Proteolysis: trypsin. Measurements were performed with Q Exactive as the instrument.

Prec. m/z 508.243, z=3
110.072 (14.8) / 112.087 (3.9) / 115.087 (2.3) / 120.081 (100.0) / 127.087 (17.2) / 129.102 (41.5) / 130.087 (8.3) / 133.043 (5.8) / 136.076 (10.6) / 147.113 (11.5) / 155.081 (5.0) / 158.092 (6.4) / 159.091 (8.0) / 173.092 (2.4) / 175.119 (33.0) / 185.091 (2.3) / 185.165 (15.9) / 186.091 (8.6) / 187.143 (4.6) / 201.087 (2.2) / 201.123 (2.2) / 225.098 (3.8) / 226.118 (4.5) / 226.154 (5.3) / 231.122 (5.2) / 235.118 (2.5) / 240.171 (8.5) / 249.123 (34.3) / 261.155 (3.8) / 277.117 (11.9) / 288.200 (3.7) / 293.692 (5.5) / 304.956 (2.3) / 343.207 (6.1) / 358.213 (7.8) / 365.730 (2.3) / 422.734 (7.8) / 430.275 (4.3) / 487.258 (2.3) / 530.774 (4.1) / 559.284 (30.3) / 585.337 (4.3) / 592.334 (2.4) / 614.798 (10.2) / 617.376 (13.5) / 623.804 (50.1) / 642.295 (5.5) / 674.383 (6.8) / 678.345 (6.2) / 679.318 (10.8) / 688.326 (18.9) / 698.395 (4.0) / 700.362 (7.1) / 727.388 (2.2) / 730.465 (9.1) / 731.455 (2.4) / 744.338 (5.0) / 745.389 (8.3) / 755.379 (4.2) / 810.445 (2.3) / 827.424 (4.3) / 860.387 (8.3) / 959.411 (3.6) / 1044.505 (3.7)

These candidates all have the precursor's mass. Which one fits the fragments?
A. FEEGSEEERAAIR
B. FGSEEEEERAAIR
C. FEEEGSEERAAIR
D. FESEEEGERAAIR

Result: A, FEEGSEEERAAIR. Looking at matched b and y ions, we get 12 for A, 8 for B, 10 for C and 8 for D.

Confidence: 99%
Fragment ions: 120.081 (imm(F)) | 623.804 (y_11^2) | 249.123 (a_2) | 175.119 (y_1) | 559.284 (y_10^2) | 688.326 (y_12^2) | 277.117 (b_2) | 679.318 (y_12-H2O^2) | 614.798 (y_11-H2O^2) | 422.734 (y_7^2) | 358.213 (y_6^2) | 158.092 (y_1-NH3) | 293.692 (y_5^2) | 827.424 (y_7-NH3) | 430.275 (y_4) | 530.774 (y_9^2) | 698.395 (y_6-NH3) | 112.087 (imm(R-NH3)) | 288.200 (y_2) | 487.258 (y_8^2)